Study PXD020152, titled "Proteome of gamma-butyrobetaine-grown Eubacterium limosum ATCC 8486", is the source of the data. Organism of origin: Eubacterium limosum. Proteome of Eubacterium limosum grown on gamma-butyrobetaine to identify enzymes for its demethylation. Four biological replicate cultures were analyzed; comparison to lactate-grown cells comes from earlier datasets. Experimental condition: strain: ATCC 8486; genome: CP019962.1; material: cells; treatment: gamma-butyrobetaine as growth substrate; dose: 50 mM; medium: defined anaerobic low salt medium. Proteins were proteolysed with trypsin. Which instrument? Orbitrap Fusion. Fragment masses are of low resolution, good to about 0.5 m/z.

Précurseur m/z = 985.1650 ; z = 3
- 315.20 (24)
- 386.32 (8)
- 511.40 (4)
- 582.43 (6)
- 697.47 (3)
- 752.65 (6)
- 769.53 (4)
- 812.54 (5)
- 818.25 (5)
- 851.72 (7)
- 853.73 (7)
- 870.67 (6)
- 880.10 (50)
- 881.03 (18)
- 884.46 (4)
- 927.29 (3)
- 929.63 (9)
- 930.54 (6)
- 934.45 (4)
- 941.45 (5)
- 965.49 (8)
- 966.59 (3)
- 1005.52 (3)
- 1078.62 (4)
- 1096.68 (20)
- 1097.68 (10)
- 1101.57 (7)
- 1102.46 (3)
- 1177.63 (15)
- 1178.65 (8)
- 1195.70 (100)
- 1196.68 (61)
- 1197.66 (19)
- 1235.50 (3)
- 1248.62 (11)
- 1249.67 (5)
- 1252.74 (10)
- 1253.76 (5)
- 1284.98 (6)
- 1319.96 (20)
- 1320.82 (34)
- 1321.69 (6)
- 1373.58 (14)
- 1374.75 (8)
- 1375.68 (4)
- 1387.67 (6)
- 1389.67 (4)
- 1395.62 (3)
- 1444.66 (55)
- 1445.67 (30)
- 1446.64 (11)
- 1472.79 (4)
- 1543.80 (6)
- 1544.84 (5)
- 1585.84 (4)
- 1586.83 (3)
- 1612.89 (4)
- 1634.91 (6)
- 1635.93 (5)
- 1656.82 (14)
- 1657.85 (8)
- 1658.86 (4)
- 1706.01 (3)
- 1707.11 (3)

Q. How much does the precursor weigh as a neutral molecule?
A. Applying (m/z − 1.00728) × 3 yields 2952.473 Da.

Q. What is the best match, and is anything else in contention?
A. {"EAGVEGLLDVLVGPTAIAFC[Carbamidomethyl]EDDPVAPAK": 0.99}

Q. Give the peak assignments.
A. 315.20 (y3), 386.32 (y4), 582.43 (y6), 697.47 (y7), 769.53 (b8), 812.54 (y8), 818.25 (b17++), 851.72 (y16++), 853.73 (b18++), 880.10 (y17++), 884.46 (b9), 927.29 (b19++), 929.63 (y18++), 941.45 (y9), 965.49 (b10-H2O), 966.59 (b10-H2O iso1), 1078.62 (b11-H2O), 1096.68 (b11), 1097.68 (b11 iso1), 1101.57 (y10), 1102.46 (y10 iso1), 1177.63 (b23-H2O++ or b12-H2O), 1195.70 (b12), 1196.68 (b12 iso1), 1248.62 (y11), 1249.67 (y11 iso1), 1252.74 (b13), 1253.76 (b13 iso1), 1319.96 (b26++), 1634.91 (b17), 1635.93 (b17 iso1), 1706.01 (b18), 1707.11 (b18 iso1)

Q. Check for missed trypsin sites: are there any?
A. Missed cleavages: none.